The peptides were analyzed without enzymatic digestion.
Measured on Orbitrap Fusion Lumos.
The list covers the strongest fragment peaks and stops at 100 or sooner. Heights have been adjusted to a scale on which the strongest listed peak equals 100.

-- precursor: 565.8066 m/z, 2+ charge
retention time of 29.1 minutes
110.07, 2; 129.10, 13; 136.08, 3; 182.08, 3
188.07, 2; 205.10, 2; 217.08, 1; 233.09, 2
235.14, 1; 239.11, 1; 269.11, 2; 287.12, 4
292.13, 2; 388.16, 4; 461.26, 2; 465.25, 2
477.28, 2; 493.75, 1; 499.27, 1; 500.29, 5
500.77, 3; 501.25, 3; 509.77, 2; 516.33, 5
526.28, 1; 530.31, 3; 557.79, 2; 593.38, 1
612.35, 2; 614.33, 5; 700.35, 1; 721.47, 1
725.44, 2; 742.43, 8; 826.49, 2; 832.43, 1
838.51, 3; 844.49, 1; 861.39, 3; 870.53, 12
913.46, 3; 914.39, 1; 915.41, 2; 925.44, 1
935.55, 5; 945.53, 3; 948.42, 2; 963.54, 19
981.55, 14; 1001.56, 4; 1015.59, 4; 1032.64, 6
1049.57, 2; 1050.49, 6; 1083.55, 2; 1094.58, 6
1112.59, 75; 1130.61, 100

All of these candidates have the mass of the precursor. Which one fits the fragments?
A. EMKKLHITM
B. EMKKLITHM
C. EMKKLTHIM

EMKKLITHM, labeled B. Per candidate, the matched b and y ions number 6 for A, 9 for B and 6 for C.

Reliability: 99%
Labelled peaks: 287.12 = y(2) +HM; 388.16 = y(3) +T; 501.25 = y(4) +I; 614.33 = y(5) +L; 742.43 = y(6) +K; 870.53 = y(7) +K; 1001.56 = y(8) +M; 844.49 = b(7); 981.55 = b(8) +H; 499.27 = b(4)-H2O; 612.35 = b(5)-H2O; 725.44 = b(6)-H2O; 826.49 = b(7)-H2O; 963.54 = b(8)-H2O; 233.09 = a(2); 1130.61 = precursor; 110.07 = imm H